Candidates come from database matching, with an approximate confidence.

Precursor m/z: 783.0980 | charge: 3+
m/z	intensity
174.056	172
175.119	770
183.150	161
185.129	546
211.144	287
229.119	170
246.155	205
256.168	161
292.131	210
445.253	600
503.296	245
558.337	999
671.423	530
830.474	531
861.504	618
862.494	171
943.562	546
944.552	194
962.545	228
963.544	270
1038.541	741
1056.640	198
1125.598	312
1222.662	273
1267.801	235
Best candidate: ALATADPNAGQAPLIIDVLSQLR - 90%
PTMs: none
Chemical formula: C103H175N29O33
Share of listed intensity explained: 32%
Cleavages seen: 7 of 22
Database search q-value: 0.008
Measured neutral mass: 2346.272 Da
Stretches of unproven order: A1-L2, T4-L14, D17-L19, S20-L22
Peaks accounted for:
y1	175.119
y4	503.296
y7	830.474
y8	943.562
y9	1056.640
b2	185.129
b3	256.168

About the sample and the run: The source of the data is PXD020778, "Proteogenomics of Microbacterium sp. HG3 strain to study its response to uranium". The sample was taken from Microbacterium sp. Conditions of this sample: strain: HG3. Protein digestion was performed with trypsin. MS used: Q Exactive HF.